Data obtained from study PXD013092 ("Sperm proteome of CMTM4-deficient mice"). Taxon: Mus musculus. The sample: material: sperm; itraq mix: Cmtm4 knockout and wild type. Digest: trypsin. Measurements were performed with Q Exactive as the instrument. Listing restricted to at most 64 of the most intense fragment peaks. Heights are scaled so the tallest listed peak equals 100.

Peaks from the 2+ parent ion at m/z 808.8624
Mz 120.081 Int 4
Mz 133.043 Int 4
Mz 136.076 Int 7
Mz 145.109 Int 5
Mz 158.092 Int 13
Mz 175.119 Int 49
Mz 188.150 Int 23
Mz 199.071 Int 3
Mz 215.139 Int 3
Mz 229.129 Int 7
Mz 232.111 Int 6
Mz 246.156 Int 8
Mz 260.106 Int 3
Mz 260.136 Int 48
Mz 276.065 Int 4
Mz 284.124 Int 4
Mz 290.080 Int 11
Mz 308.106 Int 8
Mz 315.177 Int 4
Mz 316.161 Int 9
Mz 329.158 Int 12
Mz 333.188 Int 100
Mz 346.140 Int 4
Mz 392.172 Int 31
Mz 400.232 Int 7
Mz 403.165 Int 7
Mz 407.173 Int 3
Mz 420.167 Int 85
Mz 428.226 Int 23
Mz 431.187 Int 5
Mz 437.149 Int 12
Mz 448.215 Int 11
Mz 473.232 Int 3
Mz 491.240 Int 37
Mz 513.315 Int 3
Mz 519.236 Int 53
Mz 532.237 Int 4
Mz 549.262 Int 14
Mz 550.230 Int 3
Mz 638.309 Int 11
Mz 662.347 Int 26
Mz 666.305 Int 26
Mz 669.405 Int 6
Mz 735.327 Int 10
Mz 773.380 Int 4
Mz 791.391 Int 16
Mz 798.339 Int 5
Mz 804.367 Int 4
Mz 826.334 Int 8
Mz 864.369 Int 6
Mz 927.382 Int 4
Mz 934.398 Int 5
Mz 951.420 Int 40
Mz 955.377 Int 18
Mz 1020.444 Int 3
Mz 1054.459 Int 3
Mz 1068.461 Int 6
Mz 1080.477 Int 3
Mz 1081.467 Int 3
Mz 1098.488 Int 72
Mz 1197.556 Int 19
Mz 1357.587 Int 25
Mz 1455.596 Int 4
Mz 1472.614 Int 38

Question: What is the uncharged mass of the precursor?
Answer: The calculation (m/z − 1.00728) × 2 returns 1615.710 Da.

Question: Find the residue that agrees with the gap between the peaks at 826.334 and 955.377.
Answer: Gap of 129.043 observed, consistent with residue mass 129.043 for glutamate (E).

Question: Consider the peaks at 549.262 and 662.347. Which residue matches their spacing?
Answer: The gap comes to 113.085. The residue that fits is leucine or isoleucine (L/I), residue mass 113.084.

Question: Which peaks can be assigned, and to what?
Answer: 175.119 is y1, 246.156 is y2, 333.188 is y3, 448.215 is y4, 549.262 is y5, 662.347 is y6, 791.391 is y7, 951.420 is y8, 1098.488 is y9, 1197.556 is y10, 1357.587 is y11, 260.136 is b1, 420.167 is b2, 519.236 is b3, 666.305 is b4, 826.334 is b5, 955.377 is b6, 1068.461 is b7, 158.092 is y1-NH3, 229.129 is y2-NH3, 315.177 is y3-H2O, 316.161 is y3-NH3, 431.187 is y4-NH3, 532.237 is y5-NH3, 773.380 is y7-H2O, 934.398 is y8-NH3, 1080.477 is y9-H2O, 1081.467 is y9-NH3, 392.172 is a2, 491.240 is a3, 638.309 is a4, 798.339 is a5, 927.382 is a6, 215.139 is internal LT, 232.111 is internal C[Carbamidomethyl]V-CO, 260.106 is internal C[Carbamidomethyl]V, 290.080 is internal C[Carbamidomethyl]E, 308.106 is internal FC[Carbamidomethyl], 403.165 is internal C[Carbamidomethyl]EL, 407.173 is internal C[Carbamidomethyl]VF, 437.149 is internal FC[Carbamidomethyl]E, 550.230 is internal FC[Carbamidomethyl]EL, 120.081 is immonium F, 133.043 is immonium C(cam), 145.109 is whole tag

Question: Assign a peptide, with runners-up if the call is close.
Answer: {"[iTRAQ4plex]-DC[Carbamidomethyl]VFC[Carbamidomethyl]ELTDSAR": 0.99}

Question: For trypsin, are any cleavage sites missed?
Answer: Missed sites: 0.

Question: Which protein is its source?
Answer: Sperm acrosome membrane-associated protein 4 (Spaca4, Q80ZQ0), residues 22 to 33.

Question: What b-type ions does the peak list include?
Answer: b1, b2, b3, b4, b5, b6 and b7.

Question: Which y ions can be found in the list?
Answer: y1, y2, y3, y4, y5, y6, y7, y8, y9, y10 and y11.